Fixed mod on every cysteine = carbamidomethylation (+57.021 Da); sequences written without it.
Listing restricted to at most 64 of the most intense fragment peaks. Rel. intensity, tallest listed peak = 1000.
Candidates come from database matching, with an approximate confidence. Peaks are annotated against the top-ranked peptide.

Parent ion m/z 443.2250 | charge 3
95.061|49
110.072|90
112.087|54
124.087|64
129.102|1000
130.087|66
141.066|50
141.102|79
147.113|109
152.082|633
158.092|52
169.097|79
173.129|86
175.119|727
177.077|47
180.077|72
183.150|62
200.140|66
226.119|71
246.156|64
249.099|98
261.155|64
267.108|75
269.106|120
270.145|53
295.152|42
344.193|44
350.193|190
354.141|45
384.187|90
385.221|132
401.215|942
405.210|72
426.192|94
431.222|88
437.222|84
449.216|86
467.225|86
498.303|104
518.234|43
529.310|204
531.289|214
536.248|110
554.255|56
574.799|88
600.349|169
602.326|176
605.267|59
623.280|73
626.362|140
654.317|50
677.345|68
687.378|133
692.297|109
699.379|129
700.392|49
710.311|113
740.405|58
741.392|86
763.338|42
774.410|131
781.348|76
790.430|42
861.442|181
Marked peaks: 110.072 Imm-H, 112.087 Imm-R-NH3, 152.082 a1, 158.092 y1-NH3, 175.119 y1, 180.077 b1, 200.140 int AK, 249.099 b2-H2O, 267.108 b2, 344.193 y6++, 354.141 b3, 384.187 y3-NH3, 401.215 y3, 431.222 y8++, 437.222 p-H2O+++, 449.216 b4-H2O, 467.225 b4, 529.310 y4, 536.248 b5-H2O, 554.255 b5, 574.799 y11++, 600.349 y5, 623.280 b6-H2O, 687.378 y6, 710.311 b7-H2O, 774.410 y7, 781.348 b8-H2O, 861.442 y8
Peptide call: (ac)-HSSLSSSAKPER
Confidence: 0.85
Alternative assignments: none of these (0.15)
Elemental formula: C54H90N18O21 | Theoretical neutral mass: 1326.6528 Da | Share of listed intensity explained: 54% | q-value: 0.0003 | Source protein: Ankyrin-2 (Ank2, Q8C8R3) | Precursor neutral mass: 1326.653 Da | Residues the ladder does not order: P10-E11

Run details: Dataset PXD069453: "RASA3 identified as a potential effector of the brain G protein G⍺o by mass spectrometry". Species: Mus musculus. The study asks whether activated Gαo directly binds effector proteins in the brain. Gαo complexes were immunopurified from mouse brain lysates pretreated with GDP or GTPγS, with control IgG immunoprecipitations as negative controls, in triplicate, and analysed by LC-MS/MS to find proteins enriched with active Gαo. Sample details: material: whole brain lysate immunoprecipitate; treatment: anti-Gαo IP, GDP; dose: 100 µM nucleotide; extract: gel plug in-gel tryptic digest. Enzyme: trypsin. Spectra were acquired on Q Exactive Plus.